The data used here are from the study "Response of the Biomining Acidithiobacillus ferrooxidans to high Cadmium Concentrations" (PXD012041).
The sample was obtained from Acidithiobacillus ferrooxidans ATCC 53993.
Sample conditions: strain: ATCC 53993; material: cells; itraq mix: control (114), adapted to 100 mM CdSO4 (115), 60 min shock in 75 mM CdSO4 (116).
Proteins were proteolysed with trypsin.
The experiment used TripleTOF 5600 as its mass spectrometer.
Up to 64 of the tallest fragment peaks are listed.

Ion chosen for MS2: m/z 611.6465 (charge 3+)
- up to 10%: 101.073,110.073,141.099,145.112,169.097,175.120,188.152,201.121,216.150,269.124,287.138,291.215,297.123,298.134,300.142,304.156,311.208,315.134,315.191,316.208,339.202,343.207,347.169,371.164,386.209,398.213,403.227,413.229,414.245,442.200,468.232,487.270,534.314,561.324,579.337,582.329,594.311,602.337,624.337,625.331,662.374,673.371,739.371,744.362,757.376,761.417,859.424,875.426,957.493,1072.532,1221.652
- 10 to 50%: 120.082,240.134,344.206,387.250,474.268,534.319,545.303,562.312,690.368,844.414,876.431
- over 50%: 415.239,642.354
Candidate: (itraq4)-AQAFQADISDPAAVER - 99%
Mods: an iTRAQ 4-plex tag on the N-terminus; Matched intensity: 78%; Bonds covered: 15 of 15; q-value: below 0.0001
Fragment ions: 642.354 = y6+ | 415.239 = b3+ | 562.312 = b4+ | 876.431 = b7+ | 344.206 = b2+ | 545.303 = y5+ | 690.368 = b5+ | 844.414 = y8+ | 240.134 = int PAA | 474.268 = y4+ | 120.082 = imm. F | 387.250 = a3+ | 757.376 = y7+ | 175.120 = y1+ | 957.493 = y9+ | 1072.532 = y10+ | 761.417 = b6+ | 625.331 = y6-NH3+ | 169.097 = int PA | 316.208 = a2+ | 216.150 = b1+ | 304.156 = y2+ | 403.227 = y3+ | 347.169 = int QAF | 386.209 = y3-NH3+ | 287.138 = y2-NH3+ | 662.374 = a5+ | 339.202 = int PAAV | 534.314 = a4+ | 398.213 = b3-NH3+ | 624.337 = y6-H2O+ | 188.152 = a1+ | 739.371 = y7-H2O+